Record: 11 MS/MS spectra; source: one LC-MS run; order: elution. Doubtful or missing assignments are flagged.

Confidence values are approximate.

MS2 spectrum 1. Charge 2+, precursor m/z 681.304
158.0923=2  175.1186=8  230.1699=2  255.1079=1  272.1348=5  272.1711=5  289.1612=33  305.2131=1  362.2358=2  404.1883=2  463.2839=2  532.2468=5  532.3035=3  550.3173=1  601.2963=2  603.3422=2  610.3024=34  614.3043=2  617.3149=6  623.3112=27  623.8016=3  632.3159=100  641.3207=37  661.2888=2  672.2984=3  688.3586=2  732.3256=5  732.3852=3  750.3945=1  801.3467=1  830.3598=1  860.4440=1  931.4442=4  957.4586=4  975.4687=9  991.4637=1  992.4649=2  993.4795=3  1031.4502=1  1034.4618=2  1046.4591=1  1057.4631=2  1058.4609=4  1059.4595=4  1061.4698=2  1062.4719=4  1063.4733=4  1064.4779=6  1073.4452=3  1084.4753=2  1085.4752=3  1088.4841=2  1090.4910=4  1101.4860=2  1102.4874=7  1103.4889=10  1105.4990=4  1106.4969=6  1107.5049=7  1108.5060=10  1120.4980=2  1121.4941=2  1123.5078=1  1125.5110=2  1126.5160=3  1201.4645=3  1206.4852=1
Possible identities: {"(+304.21)-GTS(+79.97)AEQDNR": 0.99}
Mods: a TMTpro tag on the N-terminus and phosphorylation on S3
Molecular formula: C44[13C]7H86N15[15N]2O24P
Backbone bonds with an ion: 8 of 8
Protein: Serine/arginine repetitive matrix protein 1 (SRRM1, Q8IYB3)
Measured neutral mass: 1360.593 Da
Fragment annotation: 175.1186 is y1 | 289.1612 is y2 | 404.1883 is y3 | 532.2468 is y4 | 661.2888 is y5 | 732.3256 is y6 | 362.2358 is b1 | 463.2839 is b2 | 830.3598 is b5 | 1073.4452 is b7 | 158.0923 is y1-NH3 | 272.1348 is y2-NH3 | 801.3467 is y7-H3PO4 | 532.3035 is b3-H3PO4 | 603.3422 is b4-H3PO4 | 732.3852 is b5-H3PO4 | 860.4440 is b6-H3PO4 | 975.4687 is b7-H3PO4 | 632.3159 is parent-H3PO4++ | 672.2984 is parent-H2O++ | 305.2131 is cleaved tag

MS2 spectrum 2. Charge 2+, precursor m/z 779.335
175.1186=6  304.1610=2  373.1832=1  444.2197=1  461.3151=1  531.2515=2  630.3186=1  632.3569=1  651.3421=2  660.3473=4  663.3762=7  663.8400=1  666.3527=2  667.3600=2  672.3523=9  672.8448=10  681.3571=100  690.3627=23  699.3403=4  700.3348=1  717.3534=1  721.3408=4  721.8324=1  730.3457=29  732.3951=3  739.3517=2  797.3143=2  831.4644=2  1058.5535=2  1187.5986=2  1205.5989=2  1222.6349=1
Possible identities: {"(+304.21)-RSDS(+79.97)VSAS(+79.97)ER": 0.85, "(+304.21)-RS(+79.97)DSVSAS(+79.97)ER": 0.05}
Mods: a TMTpro tag on the N-terminus, phosphorylation on S4 and phosphorylation on S8
Molecular formula: C49[13C]7H99N17[15N]2O28P2
Backbone bonds with an ion: 4 of 9
Protein: 17S U2 SnRNP complex component HTATSF1 (HTATSF1, O43719)
Measured neutral mass: 1556.655 Da
Fragment annotation for the first candidate: 175.1186 is y1 | 304.1610 is y2 | 461.3151 is b1 | 663.3762 is b3 | 373.1832 is y3-H3PO4 | 444.2197 is y4-H3PO4 | 531.2515 is y5-H3PO4 | 630.3186 is y6-H3PO4 | 797.3143 is y7-H3PO4 | 732.3951 is b4-H3PO4 | 831.4644 is b5-H3PO4 | 730.3457 is parent-H3PO4++

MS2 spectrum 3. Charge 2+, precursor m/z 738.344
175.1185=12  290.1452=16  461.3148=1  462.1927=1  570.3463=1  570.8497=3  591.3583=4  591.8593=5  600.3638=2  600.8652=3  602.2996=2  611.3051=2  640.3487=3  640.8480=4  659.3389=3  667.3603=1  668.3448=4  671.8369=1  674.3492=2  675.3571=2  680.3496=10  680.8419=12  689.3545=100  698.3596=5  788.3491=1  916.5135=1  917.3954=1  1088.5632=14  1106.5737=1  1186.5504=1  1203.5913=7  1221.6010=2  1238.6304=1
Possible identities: {"(+304.21)-RESVAS(+79.97)GDDR": 0.60, "(+304.21)-RES(+79.97)VASGDDR": 0.40}
Protein: Microtubule-associated protein 1B (MAP1B, P46821)
Measured neutral mass: 1474.673 Da
Fragment annotation for the first candidate: 175.1185 is y1 | 290.1452 is y2 | 462.1927 is y4 | 461.3148 is b1 | 1186.5504 is b8 | 788.3491 is y8-H3PO4 | 917.3954 is y9-H3PO4 | 916.5135 is b6-H3PO4 | 1088.5632 is b8-H3PO4 | 1203.5913 is b9-H3PO4 | 602.2996 is b9-H3PO4++ | 689.3545 is parent-H3PO4++

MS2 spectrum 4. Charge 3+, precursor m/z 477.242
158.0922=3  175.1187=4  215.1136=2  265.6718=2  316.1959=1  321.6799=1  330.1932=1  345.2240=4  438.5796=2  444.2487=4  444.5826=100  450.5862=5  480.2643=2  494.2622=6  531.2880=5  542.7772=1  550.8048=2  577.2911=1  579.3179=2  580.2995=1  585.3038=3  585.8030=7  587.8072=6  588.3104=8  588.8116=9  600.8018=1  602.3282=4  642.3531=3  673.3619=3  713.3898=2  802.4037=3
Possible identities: {"(+304.21)-S(+79.97)REAAGELGR": 0.99}
Mods: a TMTpro tag on the N-terminus and phosphorylation on S1
Molecular formula: C49[13C]7H98N17[15N]2O22P
Backbone bonds with an ion: 6 of 9
Protein: Scavenger receptor class F member 2 (SCARF2, Q96GP6)
Measured neutral mass: 1428.704 Da
Fragment annotation: 175.1187 is y1 | 345.2240 is y3 | 531.2880 is y5 | 602.3282 is y6 | 673.3619 is y7 | 802.4037 is y8 | 158.0922 is y1-NH3 | 215.1136 is y2-NH3 | 585.3038 is y6-NH3 | 265.6718 is b2-H3PO4++ | 330.1932 is b3-H3PO4++ | 494.2622 is b7-H3PO4++ | 550.8048 is b8-H3PO4++ | 579.3179 is b9-H3PO4++ | 444.5826 is parent-H3PO4+++

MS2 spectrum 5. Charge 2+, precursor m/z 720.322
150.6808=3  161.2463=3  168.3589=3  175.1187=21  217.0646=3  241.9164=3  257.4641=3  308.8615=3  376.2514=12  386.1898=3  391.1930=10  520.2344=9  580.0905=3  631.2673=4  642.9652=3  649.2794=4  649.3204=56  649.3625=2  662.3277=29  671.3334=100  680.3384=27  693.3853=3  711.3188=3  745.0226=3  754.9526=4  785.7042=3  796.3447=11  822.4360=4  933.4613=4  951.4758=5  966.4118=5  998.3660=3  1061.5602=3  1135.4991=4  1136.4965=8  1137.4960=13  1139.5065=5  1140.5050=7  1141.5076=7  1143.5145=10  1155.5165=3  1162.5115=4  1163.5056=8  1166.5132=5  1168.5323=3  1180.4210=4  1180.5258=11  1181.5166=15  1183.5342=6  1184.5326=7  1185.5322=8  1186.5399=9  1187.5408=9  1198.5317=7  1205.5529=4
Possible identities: {"(+304.21)-ATS(+79.97)FEESER": 0.75, "(+304.21)-AT(+79.97)SFEESER": 0.25}
Protein: Rho GTPase-activating protein 29 (ARHGAP29, Q52LW3)
Measured neutral mass: 1438.629 Da
Fragment annotation for the first candidate: 175.1187 is y1 | 391.1930 is y3 | 520.2344 is y4 | 649.2794 is y5 | 796.3447 is y6 | 376.2514 is b1 | 631.2673 is y5-H2O | 966.4118 is y8-H3PO4 | 693.3853 is b4-H3PO4 | 822.4360 is b5-H3PO4 | 951.4758 is b6-H3PO4 | 671.3334 is parent-H3PO4++ | 711.3188 is parent-H2O++

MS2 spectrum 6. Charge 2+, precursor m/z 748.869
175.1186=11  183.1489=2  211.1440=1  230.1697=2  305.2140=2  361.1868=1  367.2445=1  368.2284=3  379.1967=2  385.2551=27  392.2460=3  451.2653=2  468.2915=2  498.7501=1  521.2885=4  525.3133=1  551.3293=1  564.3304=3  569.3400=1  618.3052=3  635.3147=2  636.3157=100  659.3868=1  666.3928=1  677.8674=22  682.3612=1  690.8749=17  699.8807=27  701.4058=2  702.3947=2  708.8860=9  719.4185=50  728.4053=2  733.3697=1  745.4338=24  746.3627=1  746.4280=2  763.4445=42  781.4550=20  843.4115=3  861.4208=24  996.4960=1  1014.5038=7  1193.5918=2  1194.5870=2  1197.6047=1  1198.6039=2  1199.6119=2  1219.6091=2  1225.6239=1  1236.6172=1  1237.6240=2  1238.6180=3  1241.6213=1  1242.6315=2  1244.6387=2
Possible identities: {"(+304.21)-SEDPPTT(+79.97)PIR": 0.98}
Mods: a TMTpro tag on the N-terminus and phosphorylation on T7
Molecular formula: C55[13C]7H103N14[15N]2O24P
Backbone bonds with an ion: 6 of 9
Protein: TP53-binding protein 1 (TP53BP1, Q12888)
Measured neutral mass: 1495.723 Da
Fragment annotation: 175.1186 is y1 | 385.2551 is y3 | 861.4208 is y7 | 392.2460 is b1 | 521.2885 is b2 | 636.3157 is b3 | 733.3697 is b4 | 367.2445 is y3-H2O | 368.2284 is y3-NH3 | 468.2915 is y4-H3PO4 | 569.3400 is y5-H3PO4 | 666.3928 is y6-H3PO4 | 746.3627 is y6-H2O | 763.4445 is y7-H3PO4 | 843.4115 is y7-H2O | 618.3052 is b3-H2O | 1014.5038 is b7-H3PO4 | 699.8807 is parent-H3PO4++ | 183.1489 is int. PI-CO | 211.1440 is int. PI | 305.2140 is cleaved tag

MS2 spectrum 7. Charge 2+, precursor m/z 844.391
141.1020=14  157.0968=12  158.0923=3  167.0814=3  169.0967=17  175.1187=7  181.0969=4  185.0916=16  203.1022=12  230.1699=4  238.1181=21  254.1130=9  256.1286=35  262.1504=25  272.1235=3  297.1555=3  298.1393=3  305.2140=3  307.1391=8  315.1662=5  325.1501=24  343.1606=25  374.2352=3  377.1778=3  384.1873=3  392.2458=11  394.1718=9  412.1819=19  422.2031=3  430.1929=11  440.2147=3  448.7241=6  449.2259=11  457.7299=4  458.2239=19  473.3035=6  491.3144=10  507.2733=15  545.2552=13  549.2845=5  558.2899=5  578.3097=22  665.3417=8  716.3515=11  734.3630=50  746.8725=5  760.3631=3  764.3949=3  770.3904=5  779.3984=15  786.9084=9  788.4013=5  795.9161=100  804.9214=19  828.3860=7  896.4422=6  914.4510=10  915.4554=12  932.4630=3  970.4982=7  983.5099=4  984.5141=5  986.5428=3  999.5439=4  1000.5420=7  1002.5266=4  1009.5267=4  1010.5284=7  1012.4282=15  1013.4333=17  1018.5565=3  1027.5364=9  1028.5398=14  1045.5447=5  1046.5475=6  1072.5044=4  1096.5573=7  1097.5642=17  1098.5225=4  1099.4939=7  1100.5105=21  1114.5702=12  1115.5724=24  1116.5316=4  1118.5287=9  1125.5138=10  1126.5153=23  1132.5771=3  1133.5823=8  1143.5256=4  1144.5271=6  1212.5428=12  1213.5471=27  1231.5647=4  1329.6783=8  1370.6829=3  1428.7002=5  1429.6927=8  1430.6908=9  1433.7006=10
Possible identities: {"(+304.21)-SDASS(+79.97)PTISPASSP": 0.98}
Mods: a TMTpro tag on the N-terminus and phosphorylation on S5
Molecular formula: C61[13C]7H112N15[15N]2O30P
Backbone bonds with an ion: 7 of 13
Protein: Krueppel-like factor 13 (KLF13, Q9Y2Y9)
Measured neutral mass: 1686.767 Da
Fragment annotation: 203.1022 is y2 | 458.2239 is y5 | 545.2552 is y6 | 392.2458 is b1 | 507.2733 is b2 | 578.3097 is b3 | 665.3417 is b4 | 1143.5256 is b8 | 185.0916 is y2-H2O | 272.1235 is y3-H2O | 343.1606 is y4-H2O | 440.2147 is y5-H2O | 734.3630 is b5-H3PO4 | 932.4630 is b7-H3PO4 | 1012.4282 is b7-H2O | 1045.5447 is b8-H3PO4 | 1125.5138 is b8-H2O | 1132.5771 is b9-H3PO4 | 1212.5428 is b9-H2O | 238.1181 is int. SPA-H2O | 256.1286 is int. SPA | 305.2140 is cleaved tag | 1013.4333 is b7-H2O isotope

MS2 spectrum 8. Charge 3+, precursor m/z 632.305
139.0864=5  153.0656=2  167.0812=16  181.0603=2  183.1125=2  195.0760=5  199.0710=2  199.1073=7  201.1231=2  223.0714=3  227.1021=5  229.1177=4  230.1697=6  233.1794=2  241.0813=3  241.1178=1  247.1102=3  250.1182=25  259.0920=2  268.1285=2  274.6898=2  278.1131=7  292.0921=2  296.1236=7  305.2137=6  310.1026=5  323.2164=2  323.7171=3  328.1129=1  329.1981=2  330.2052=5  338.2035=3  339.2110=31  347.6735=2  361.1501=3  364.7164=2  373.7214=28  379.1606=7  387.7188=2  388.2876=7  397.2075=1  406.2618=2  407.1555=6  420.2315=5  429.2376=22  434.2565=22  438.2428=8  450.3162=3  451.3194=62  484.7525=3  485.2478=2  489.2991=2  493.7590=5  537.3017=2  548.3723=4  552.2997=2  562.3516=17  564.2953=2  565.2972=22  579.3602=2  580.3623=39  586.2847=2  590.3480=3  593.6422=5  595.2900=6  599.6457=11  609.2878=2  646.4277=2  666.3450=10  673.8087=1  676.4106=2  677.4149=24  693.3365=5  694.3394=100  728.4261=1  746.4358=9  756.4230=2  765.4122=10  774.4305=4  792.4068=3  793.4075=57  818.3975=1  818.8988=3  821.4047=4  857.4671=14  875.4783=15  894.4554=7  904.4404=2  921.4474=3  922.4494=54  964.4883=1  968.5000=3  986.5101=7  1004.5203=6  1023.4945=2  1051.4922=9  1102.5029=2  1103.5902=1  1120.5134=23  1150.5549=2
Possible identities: {"(+304.21)-EMEVEES(+79.97)PEK(+304.21)": 0.99}
Mods: a TMTpro tag on the N-terminus, phosphorylation on S7 and a TMTpro tag on K10
Molecular formula: C65[13C]14H130N13[15N]4O31PS
Backbone bonds with an ion: 9 of 9
Protein: Formin-binding protein 4 (FNBP4, Q8N3X1)
Measured neutral mass: 1893.893 Da
Fragment annotation: 451.3194 is y1 | 580.3623 is y2 | 677.4149 is y3 | 339.2110 is y3++ | 1102.5029 is y6 | 434.2565 is b1 | 565.2972 is b2 | 694.3394 is b3 | 793.4075 is b4 | 922.4494 is b5 | 1051.4922 is b6 | 562.3516 is y2-H2O | 330.2052 is y3-H2O++ | 746.4358 is y4-H3PO4 | 373.7214 is y4-H3PO4++ | 875.4783 is y5-H3PO4 | 438.2428 is y5-H3PO4++ | 1004.5203 is y6-H3PO4 | 1103.5902 is y7-H3PO4 | 552.2997 is y7-H3PO4++ | 904.4404 is b5-H2O | 1120.5134 is b7-H3PO4 | 406.2618 is a1 | 537.3017 is a2 | 666.3450 is a3 | 765.4122 is a4 | 894.4554 is a5 | 1023.4945 is a6 | 599.6457 is parent-H3PO4+++ | 199.1073 is int. PE-CO | 201.1231 is int. EV-CO | 227.1021 is int. PE | 229.1177 is int. EV | 241.0813 is int. EE-H2O | 259.0920 is int. EE | 305.2137 is cleaved tag

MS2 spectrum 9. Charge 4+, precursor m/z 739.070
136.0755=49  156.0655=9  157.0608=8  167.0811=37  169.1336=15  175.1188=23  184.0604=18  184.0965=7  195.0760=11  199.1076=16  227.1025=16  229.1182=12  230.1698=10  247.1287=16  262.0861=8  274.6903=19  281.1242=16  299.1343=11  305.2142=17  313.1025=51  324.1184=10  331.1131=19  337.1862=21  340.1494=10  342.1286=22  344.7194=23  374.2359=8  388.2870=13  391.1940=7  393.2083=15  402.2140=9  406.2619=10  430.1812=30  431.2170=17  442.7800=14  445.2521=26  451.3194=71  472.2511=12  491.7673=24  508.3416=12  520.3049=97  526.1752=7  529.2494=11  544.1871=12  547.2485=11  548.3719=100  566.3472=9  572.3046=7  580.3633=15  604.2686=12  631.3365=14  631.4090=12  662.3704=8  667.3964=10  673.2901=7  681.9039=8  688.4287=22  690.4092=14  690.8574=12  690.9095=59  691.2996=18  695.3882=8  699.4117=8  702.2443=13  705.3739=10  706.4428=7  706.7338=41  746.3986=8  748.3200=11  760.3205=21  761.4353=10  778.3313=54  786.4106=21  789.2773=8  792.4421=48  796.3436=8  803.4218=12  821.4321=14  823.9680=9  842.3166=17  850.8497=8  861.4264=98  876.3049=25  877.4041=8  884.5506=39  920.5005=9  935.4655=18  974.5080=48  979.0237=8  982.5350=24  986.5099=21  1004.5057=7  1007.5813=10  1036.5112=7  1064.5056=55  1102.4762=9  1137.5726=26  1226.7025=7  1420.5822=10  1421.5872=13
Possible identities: {"(+304.21)-TNPEDIYPSNPTDDDVSSGSS(+79.97)SER": 0.55, "(+304.21)-TNPEDIYPSNPTDDDVSSGS(+79.97)SSER": 0.40}
Protein: CD44 antigen (CD44, P16070)
Measured neutral mass: 2952.251 Da
Fragment annotation for the first candidate: 175.1188 is y1 | 391.1940 is y3 | 702.2443 is y6 | 789.2773 is y7 | 876.3049 is y8 | 406.2619 is b1 | 520.3049 is b2 | 746.3986 is b4 | 861.4264 is b5 | 974.5080 is b6 | 1137.5726 is b7 | 547.2485 is y5-H3PO4 | 604.2686 is y6-H3PO4 | 691.2996 is y7-H3PO4 | 778.3313 is y8-H3PO4 | 877.4041 is y9-H3PO4 | 1420.5822 is y14-H3PO4 | 281.1242 is int. PSN-H2O | 299.1343 is int. PSN | 324.1184 is int. PED-H2O | 342.1286 is int. PED | 544.1871 is int. PTDDD | 136.0755 is Y immonium | 305.2142 is cleaved tag | 1421.5872 is y14-H3PO4 isotope

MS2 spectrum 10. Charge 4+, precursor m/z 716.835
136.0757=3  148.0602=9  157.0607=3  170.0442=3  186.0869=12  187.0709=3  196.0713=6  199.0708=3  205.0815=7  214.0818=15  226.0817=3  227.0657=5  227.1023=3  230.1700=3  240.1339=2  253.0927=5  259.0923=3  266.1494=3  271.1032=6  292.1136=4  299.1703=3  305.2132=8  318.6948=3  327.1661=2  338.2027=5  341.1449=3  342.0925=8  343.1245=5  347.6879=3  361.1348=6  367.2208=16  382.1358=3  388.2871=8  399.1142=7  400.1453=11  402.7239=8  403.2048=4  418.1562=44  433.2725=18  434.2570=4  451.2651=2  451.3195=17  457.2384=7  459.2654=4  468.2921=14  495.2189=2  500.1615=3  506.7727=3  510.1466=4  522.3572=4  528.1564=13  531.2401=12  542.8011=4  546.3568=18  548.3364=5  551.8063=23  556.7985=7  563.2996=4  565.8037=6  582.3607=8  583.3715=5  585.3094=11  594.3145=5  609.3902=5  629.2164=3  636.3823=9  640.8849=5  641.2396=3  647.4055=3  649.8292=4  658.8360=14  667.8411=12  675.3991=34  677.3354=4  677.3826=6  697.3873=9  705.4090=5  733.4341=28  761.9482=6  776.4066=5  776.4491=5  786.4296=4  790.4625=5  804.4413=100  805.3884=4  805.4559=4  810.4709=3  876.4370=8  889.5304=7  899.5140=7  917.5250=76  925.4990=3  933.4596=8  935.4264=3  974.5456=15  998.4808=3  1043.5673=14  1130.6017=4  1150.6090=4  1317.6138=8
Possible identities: {"(+304.21)-EENQAGPEATTS(+79.97)DPQDLDMK(+304.21)": 0.45, "(+304.21)-EENQAGPEAT(+79.97)TSDPQDLDMK(+304.21)": 0.25, "(+304.21)-EENQAGPEATT(+79.97)SDPQDLDMK(+304.21)": 0.20}
Protein: Paralemmin-1 (PALM, O75781)
Measured neutral mass: 2863.311 Da
Fragment annotation for the first candidate: 451.3195 is y1 | 582.3607 is y2 | 697.3873 is y3 | 810.4709 is y4 | 925.4990 is y5 | 1150.6090 is y7 | 434.2570 is b1 | 563.2996 is b2 | 677.3354 is b3 | 876.4370 is b5 | 933.4596 is b6 | 305.2132 is cleaved tag

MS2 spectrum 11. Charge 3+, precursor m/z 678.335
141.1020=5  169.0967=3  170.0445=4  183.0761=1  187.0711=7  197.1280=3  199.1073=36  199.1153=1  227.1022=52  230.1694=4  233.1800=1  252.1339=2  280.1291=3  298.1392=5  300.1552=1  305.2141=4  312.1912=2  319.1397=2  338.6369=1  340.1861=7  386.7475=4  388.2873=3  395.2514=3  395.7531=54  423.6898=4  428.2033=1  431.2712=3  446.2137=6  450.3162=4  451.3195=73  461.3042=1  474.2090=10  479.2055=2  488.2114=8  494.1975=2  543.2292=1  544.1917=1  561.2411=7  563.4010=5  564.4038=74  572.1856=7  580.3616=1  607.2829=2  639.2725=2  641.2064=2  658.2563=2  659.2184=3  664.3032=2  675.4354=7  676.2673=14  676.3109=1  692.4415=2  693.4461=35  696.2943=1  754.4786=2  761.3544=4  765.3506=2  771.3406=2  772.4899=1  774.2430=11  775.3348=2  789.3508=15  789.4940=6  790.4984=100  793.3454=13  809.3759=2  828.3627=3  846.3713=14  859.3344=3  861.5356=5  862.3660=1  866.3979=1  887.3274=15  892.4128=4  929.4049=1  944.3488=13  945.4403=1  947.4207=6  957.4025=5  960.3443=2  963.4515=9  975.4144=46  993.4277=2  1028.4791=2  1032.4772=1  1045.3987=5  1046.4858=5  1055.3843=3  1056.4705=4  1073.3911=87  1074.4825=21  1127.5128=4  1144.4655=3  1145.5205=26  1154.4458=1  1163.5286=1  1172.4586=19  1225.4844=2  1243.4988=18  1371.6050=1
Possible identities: {"(+42.01)-AS(+79.97)PGHSDLGEVAPEIK(+304.21)": 0.99}
Mods: acetylation on the N-terminus, phosphorylation on S2 and a TMTpro tag on K16
Molecular formula: C79[13C]7H139N20[15N]2O32P
Backbone bonds with an ion: 11 of 15
Protein: Isoform 2 of Up-regulator of cell proliferation (URGCP, Q8TCY9-2)
Measured neutral mass: 2031.983 Da
Fragment annotation: 451.3195 is y1 | 564.4038 is y2 | 693.4461 is y3 | 790.4984 is y4 | 395.7531 is y4++ | 861.5356 is y5 | 431.2712 is y5++ | 572.1856 is b5 | 659.2184 is b6 | 774.2430 is b7 | 887.3274 is b8 | 944.3488 is b9 | 1073.3911 is b10 | 1172.4586 is b11 | 1243.4988 is b12 | 675.4354 is y3-H2O | 772.4899 is y4-H2O | 386.7475 is y4-H2O++ | 183.0761 is b2-H3PO4 | 280.1291 is b3-H3PO4 | 474.2090 is b5-H3PO4 | 561.2411 is b6-H3PO4 | 641.2064 is b6-H2O | 676.2673 is b7-H3PO4 | 338.6369 is b7-H3PO4++ | 789.3508 is b8-H3PO4 | 846.3713 is b9-H3PO4 | 423.6898 is b9-H3PO4++ | 975.4144 is b10-H3PO4 | 1055.3843 is b10-H2O | 488.2114 is b10-H3PO4++ | 1074.4825 is b11-H3PO4 | 1154.4458 is b11-H2O | 1145.5205 is b12-H3PO4 | 1225.4844 is b12-H2O | 1371.6050 is b14-H3PO4 | 544.1917 is a5 | 859.3344 is a8 | 1045.3987 is a10 | 1144.4655 is a11 | 141.1020 is int. AP-CO | 169.0967 is int. AP | 187.0711 is int. GE | 199.1073 is int. PE-CO | 227.1022 is int. PE | 298.1392 is int. APE | 300.1552 is int. LGE | 340.1861 is int. PEI | 494.1975 is int. PGHSD | 607.2829 is int. PGHSDL | 305.2141 is cleaved tag

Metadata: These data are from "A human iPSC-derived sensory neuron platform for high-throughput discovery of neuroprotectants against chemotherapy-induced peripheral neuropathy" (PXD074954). Derived from Homo sapiens. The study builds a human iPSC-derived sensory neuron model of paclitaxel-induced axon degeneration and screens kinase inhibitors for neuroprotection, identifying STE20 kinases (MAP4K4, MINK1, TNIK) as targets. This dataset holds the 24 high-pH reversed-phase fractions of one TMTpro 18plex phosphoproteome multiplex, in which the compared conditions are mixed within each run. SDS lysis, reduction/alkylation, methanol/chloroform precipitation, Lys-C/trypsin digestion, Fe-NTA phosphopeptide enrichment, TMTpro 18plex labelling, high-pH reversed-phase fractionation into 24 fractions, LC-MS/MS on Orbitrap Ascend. Recorded for this sample: run type: fraction series; extract: Fe-NTA phosphopeptide enrichment; fraction: 17. The protein sample was treated with trypsin for digestion. Note that the data were acquired on Orbitrap Ascend with HCD fragmentation.